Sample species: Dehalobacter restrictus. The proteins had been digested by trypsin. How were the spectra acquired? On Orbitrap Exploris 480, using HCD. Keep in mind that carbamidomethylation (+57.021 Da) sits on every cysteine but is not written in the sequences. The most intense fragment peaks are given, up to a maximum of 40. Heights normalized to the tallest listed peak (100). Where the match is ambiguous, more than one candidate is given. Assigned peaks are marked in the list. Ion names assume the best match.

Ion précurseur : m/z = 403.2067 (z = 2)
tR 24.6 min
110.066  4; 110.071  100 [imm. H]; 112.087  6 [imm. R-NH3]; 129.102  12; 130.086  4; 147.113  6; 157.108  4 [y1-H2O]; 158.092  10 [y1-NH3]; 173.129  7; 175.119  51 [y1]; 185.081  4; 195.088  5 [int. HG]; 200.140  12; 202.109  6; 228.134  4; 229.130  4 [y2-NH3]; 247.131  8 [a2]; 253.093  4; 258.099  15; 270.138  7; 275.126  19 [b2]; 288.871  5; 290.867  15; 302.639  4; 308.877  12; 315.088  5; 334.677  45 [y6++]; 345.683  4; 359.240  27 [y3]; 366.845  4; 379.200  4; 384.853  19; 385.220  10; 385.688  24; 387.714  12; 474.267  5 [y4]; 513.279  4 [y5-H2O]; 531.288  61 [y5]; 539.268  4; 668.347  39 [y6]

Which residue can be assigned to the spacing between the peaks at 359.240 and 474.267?
The gap equals 115.027 and corresponds to aspartate (D), which has a residue mass of 115.027.

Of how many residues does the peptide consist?
Residues: 7.

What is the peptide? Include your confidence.
HHGDIAR
Match probability: 0.99
Runners-up: none close